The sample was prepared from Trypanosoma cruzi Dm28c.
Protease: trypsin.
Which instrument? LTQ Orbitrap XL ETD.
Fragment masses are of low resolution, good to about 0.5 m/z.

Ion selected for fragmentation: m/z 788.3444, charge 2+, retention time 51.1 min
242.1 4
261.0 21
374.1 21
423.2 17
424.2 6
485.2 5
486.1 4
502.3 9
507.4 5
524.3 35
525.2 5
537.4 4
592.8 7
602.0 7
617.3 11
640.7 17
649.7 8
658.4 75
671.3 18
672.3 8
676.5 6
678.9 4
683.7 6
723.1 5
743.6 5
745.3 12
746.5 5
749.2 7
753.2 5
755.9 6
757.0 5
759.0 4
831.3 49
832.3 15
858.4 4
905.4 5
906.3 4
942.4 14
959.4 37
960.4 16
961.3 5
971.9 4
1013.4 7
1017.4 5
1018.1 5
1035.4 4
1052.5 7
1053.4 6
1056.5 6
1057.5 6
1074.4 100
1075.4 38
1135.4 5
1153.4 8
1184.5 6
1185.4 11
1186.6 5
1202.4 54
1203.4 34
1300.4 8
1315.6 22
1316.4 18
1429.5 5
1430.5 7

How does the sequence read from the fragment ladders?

Taking the precursor at m/z 788.3444 with its charge of 2+, we get a neutral mass of 1574.674 Da.

y ladder, starting at 19.018 for water plus a proton, read from the C-terminus:
y? 423.2: +404.2 = an unread stretch
y? 524.3: +101.1 = T
y? 671.3: +147.0 = F
y? 831.3: +160.0 = C(+57.02)
y? 959.4: +128.1 = K/Q
y? 1074.4: +115.0 = D
y? 1202.4: +128.0 = K/Q
y? 1315.6: +113.2 = L/I
Final y -> MH+: 260.1 = a gap consistent with E + M, or F + L/I, or L/I + M(+15.99), or P + Y

The b ions, taken from the N-terminus, build up from a proton (1.007):
b2 261.0: +260.0 = a gap consistent with E + M, or F + L/I, or L/I + M(+15.99), or P + Y
b3 374.1: +113.1 = L/I
b4 502.3: +128.2 = K/Q
b5 617.3: +115.0 = D
b6 745.3: +128.0 = K/Q
b7 905.4: +160.1 = C(+57.02)
b8 1052.5: +147.1 = F
b9 1153.4: +100.9 = T
b10 1300.4: +147.0 = F
b11 1429.5: +129.1 = E
Spacing between the final b ion and MH+ minus water: 128.2 = K/Q

Partial sequence: {260.0}L(K/Q)D(K/Q)C[Carbamidomethyl]FTFE(K/Q). L is written for L/I.

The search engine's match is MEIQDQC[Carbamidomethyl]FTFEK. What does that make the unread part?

ME weighs 260.083, for the gap of 260.0.
Its calculated mass is 1574.675 Da, and the precursor gives 1574.674.

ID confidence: high
Peak labels:
* 1074.4 = y8
* 658.4 = y10^2
* 1202.4 = y9
* 831.3 = y6
* 1075.4 = y8 isotope
* 959.4 = y7
* 524.3 = y4
* 1203.4 = y9 isotope
* 1315.6 = y10
* 374.1 = b3
* 261.0 = b2
* 671.3 = y5
* 1316.4 = y10 isotope
* 423.2 = y3
* 960.4 = y7 isotope
* 832.3 = y6 isotope
* 942.4 = y7-NH3
* 745.3 = b6
* 1185.4 = y9-NH3
* 617.3 = b5
* 502.3 = b4
* 1300.4 = b10
* 672.3 = y5 isotope
* 1153.4 = b9
* 1052.5 = b8
* 1056.5 = y8-H2O
* 424.2 = y3 isotope
* 1184.5 = y9-H2O
* 1053.4 = b8 isotope
* 746.5 = b6 isotope
* 525.2 = y4 isotope
* 905.4 = b7
* 1186.6 = y9-NH3 isotope
* 1429.5 = b11
* 1135.4 = b9-H2O
* 485.2 = b4-NH3
* 1035.4 = b8-NH3
* 906.3 = b7 isotope